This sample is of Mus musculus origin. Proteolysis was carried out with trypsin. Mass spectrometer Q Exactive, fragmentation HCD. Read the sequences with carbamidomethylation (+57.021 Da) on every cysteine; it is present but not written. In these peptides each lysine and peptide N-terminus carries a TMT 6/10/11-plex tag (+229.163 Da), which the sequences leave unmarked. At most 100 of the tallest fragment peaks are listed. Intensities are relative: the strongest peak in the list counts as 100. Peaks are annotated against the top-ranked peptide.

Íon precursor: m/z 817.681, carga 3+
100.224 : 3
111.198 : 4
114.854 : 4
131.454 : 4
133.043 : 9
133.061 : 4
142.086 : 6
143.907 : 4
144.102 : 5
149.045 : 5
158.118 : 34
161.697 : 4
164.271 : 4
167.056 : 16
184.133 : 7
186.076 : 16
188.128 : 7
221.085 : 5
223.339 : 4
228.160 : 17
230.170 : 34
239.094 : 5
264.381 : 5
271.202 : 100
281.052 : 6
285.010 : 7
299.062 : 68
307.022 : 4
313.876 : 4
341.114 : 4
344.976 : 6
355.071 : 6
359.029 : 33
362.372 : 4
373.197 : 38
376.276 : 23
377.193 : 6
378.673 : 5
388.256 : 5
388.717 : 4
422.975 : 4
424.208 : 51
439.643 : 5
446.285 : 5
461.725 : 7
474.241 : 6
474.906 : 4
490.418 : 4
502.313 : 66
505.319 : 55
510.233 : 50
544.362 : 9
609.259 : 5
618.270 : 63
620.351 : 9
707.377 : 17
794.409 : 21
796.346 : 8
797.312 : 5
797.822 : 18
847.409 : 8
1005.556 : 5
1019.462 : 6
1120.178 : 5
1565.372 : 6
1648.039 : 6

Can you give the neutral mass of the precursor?
2450.021 Da, calculated as (m/z − 1.00728) × 3.

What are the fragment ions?
y1+: 376.28
y2+: 505.32
y3+: 620.35
y4+: 707.38
y5+: 794.41
b4+: 847.41
b4++: 424.21
b6+: 1019.46
b6++: 510.23
b8++: 618.27
b8-H2O++: 609.26
a1+: 388.26
a2+: 544.36
p-CH4SO+++: 796.35
immonium C(cam): 133.04
whole tag: 230.17

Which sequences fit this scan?
WRCDGDTDCM(ox)DSSDEK
Posterior probability: 99%

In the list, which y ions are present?
y1, y2, y3, y4 and y5.

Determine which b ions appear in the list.
b4, b6 and b8.

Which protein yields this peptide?
Prolow-density lipoprotein receptor-related protein 1 (Lrp1, Q91ZX7), residues 1081 to 1096.